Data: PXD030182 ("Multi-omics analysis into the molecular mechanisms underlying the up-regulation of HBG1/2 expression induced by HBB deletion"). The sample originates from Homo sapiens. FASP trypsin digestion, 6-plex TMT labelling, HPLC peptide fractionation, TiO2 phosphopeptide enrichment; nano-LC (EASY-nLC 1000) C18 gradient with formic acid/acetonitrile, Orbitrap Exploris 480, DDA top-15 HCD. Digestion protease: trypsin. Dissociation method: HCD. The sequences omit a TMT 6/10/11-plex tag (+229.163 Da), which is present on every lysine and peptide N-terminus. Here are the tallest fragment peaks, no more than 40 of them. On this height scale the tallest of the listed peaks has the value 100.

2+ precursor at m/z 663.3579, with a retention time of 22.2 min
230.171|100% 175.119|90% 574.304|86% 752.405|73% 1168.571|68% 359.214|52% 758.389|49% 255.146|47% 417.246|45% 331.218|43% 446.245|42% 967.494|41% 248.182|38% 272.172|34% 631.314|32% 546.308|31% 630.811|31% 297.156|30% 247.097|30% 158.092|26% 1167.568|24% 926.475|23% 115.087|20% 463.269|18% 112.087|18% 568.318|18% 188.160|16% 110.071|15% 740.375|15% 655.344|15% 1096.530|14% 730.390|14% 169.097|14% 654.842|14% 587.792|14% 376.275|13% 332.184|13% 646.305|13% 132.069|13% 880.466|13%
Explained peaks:
  230.17 cleaved tag
  175.12 y1
  574.30 b3
  752.41 y7
  359.21 b1
  758.39 b5
  255.15 y2-NH3
  331.22 a1
  446.25 b2
  967.49 y9
  272.17 y2
  546.31 a3
  297.16 PAQ internal
  158.09 y1-NH3
  926.48 b7
  112.09 imm. R-NH3
  568.32 y5
  740.38 b5-H2O
  655.34 p-NH3++ M+1
  730.39 a5
  169.10 PA internal
  654.84 p-NH3++
  880.47 y8
Peptide matches:
  ESQPSPAQPR (0.99)
Chemical formula: C53[13C]4H93N16[15N]O19
Precursor error: +5.6 ppm
Bond coverage: 7 of 9
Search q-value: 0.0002
Protein match: F-box only protein 31 (FBXO31, Q5XUX0)
Stretches of unproven order: P4-S5, P6-A7